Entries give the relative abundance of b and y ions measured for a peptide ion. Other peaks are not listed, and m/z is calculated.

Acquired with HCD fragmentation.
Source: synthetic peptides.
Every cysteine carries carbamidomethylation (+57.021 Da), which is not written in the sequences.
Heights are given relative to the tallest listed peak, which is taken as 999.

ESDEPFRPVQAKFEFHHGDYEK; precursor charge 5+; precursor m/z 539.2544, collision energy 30
147.11/455 y(1)|217.08/511 b(2)|276.16/63 y(2)|332.11/97 b(3)|374.67/935 y(6)++|439.22/286 y(3)|
443.20/82 y(7)++|479.56/35 y(11)+++|503.24/89 y(12)+++|516.73/267 y(8)++|545.92/58 y(13)+++|554.27/94 b(14)+++|
578.95/58 y(14)+++|581.25/104 y(9)++|611.27/680 y(5)|654.79/448 y(10)++|663.33/80 y(16)+++|712.35/274 y(17)+++|
718.83/130 y(11)++|744.70/999 y(18)+++|748.33/323 y(6)|754.35/236 y(12)++|787.72/69 y(19)+++|818.38/62 y(13)++|
826.06/69 y(20)+++|885.38/44 y(7)|916.44/48 y(15)++|1161.50/30 y(9)

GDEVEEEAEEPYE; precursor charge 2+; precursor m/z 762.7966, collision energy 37
148.06/457 y(1)|173.06/436 b(2)|302.10/679 b(3)|311.12/959 y(2)|401.17/113 b(4)|408.18/999 y(3)|
530.21/80 b(5)|537.22/31 y(4)|659.25/51 b(6)|788.29/56 b(7)|859.33/32 b(8)|988.37/39 b(9)

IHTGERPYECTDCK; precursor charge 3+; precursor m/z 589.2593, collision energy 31
147.11/140 y(1)|251.15/537 b(2)|307.14/661 y(2)|352.20/61 b(3)|422.17/47 y(3)|536.71/16 y(8)++|
614.76/18 y(9)++|622.28/16 b(10)++|672.80/20 b(11)++|679.28/15 y(10)++|683.25/27 y(5)|707.79/185 y(11)++|
730.32/93 b(12)++|758.31/999 y(12)++|810.33/15 b(13)++|812.29/15 y(6)|826.84/89 y(13)++|1072.41/43 y(8)

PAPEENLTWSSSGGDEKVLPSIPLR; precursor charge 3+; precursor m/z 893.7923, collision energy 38
169.10/103 b(2)|175.12/229 y(1)|266.15/24 b(3)|288.20/20 y(2)|341.72/25 y(6)++|385.26/271 y(3)|
498.34/47 y(4)|585.37/69 y(5)|682.42/999 y(6)|777.93/35 y(15)++|795.51/499 y(7)|821.44/53 y(16)++|
894.58/256 y(8)|914.48/33 y(17)++|965.01/36 y(18)++|999.48/27 b(19)++|1022.67/108 y(9)|1151.71/110 y(10)|
1266.74/53 y(11)|1323.76/42 y(12)|1380.78/97 y(13)|1467.82/84 y(14)|1554.85/57 y(15)|1641.88/109 y(16)|
1827.96/38 y(17)

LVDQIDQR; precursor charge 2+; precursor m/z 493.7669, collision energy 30
175.12/126 y(1)|213.16/253 b(2)|303.18/374 y(2)|328.19/48 b(3)|418.20/123 y(3)|437.22/49 y(7)++|
456.25/41 b(4)|531.29/150 y(4)|659.35/171 y(5)|774.37/999 y(6)|873.44/129 y(7)

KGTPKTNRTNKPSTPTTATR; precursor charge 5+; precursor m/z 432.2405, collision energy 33
174.11/12 y(3)++|175.12/215 y(1)|186.12/22 b(2)|224.63/34 y(4)++|276.17/290 y(2)|287.17/38 b(3)|
323.68/294 y(6)++|347.20/570 y(3)|374.20/17 y(7)++|384.22/26 b(4)|441.92/30 b(12)+++|442.26/45 b(8)++|
448.25/999 y(4)|466.25/28 y(9)++|477.60/24 y(13)+++|504.61/39 b(14)+++|549.29/552 y(15)+++|549.30/552 y(5)|
549.80/127 b(10)++|604.33/41 b(17)+++|613.85/57 b(11)++|646.35/323 y(6)|1098.60/15 b(10)

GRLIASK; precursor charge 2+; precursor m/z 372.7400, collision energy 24
147.11/999 y(1)|214.13/88 b(2)|234.14/457 y(2)|305.18/143 y(3)|327.21/42 b(3)|344.23/143 y(6)++|
440.30/280 b(4)|511.34/857 b(5)|531.35/90 y(5)|598.37/970 b(6)

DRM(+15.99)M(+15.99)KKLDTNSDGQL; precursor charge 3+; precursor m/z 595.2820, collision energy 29
132.10/883 y(1)|260.16/97 y(2)|272.14/24 b(2)|317.18/50 y(3)|347.65/9 b(5)++|411.70/37 b(6)++|
419.17/17 b(3)|432.21/10 y(4)|468.24/60 b(7)++|525.76/138 b(8)++|566.21/18 b(4)|576.28/91 b(9)++|
633.30/335 b(10)++|676.82/354 b(11)++|694.30/79 b(5)|734.33/999 y(7)|734.33/999 b(12)++|762.84/712 b(13)++|
822.40/21 b(6)|826.87/920 b(14)++|935.48/17 b(7)|1050.51/11 b(8)

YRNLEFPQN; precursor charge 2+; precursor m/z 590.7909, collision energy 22
133.06/116 y(1)|261.12/24 y(2)|320.17/22 b(2)|358.17/648 y(3)|412.21/23 b(6)++|434.21/4 b(3)|
460.73/92 b(7)++|505.24/174 y(4)|524.76/129 b(8)++|547.30/43 b(4)|634.28/7 y(5)|676.34/301 b(5)|
823.41/999 b(6)|861.41/4 y(7)|920.46/19 b(7)|1048.52/180 b(8)

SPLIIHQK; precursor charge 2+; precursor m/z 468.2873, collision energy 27
147.11/71 y(1)|185.09/410 b(2)|275.17/186 y(2)|298.18/497 b(3)|319.70/16 y(5)++|376.24/187 y(6)++|
411.26/189 b(4)|412.23/301 y(3)|424.77/999 y(7)++|524.34/76 b(5)|525.31/658 y(4)|638.40/764 y(5)|
661.40/69 b(6)|751.48/753 y(6)|789.46/49 b(7)|848.54/46 y(7)

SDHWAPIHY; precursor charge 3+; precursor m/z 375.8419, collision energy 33
182.08/213 y(1)|265.14/136 y(4)++|319.14/999 y(2)|340.13/478 b(3)|432.22/117 y(3)|526.20/91 b(4)|
529.28/134 y(4)|597.24/69 b(5)

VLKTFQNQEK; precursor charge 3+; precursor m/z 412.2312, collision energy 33
147.11/163 y(1)|213.16/73 b(2)|276.16/99 y(2)|404.21/96 y(3)|442.30/36 b(4)|447.72/14 y(7)++|
511.77/403 y(8)++|518.26/406 y(4)|568.31/153 y(9)++|646.32/202 y(5)|717.43/10 b(6)|793.38/429 y(6)|
894.43/999 y(7)|1022.53/35 y(8)

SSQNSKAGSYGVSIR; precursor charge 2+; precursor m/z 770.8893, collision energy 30
175.07/24 b(2)|175.12/104 y(1)|288.20/28 y(2)|303.13/60 b(3)|375.24/124 y(3)|417.17/114 b(4)|
504.20/149 b(5)|519.29/64 y(10)++|531.32/124 y(5)|562.81/72 y(11)++|619.83/186 y(12)++|632.30/22 b(6)|
683.86/131 y(13)++|694.39/97 y(6)|703.34/180 b(7)|727.37/190 y(14)++|760.36/46 b(8)|781.42/134 y(7)|
838.44/764 y(8)|909.48/999 y(9)|1037.57/320 y(10)|1124.61/266 y(11)|1166.54/19 b(12)|1238.65/200 y(12)

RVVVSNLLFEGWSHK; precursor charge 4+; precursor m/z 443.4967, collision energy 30
147.11/193 y(1)|256.18/209 b(2)|271.18/19 b(5)++|284.17/137 y(2)|307.66/38 y(5)++|355.25/999 b(3)|
371.20/240 y(3)|445.71/401 y(7)++|454.31/438 b(4)|502.25/315 y(8)++|541.35/128 b(5)|557.28/86 y(4)|
558.80/70 y(9)++|614.30/655 y(5)|615.82/72 y(10)++|655.39/504 b(6)|743.35/563 y(6)|768.47/73 b(7)|
890.42/907 y(7)|1003.50/258 y(8)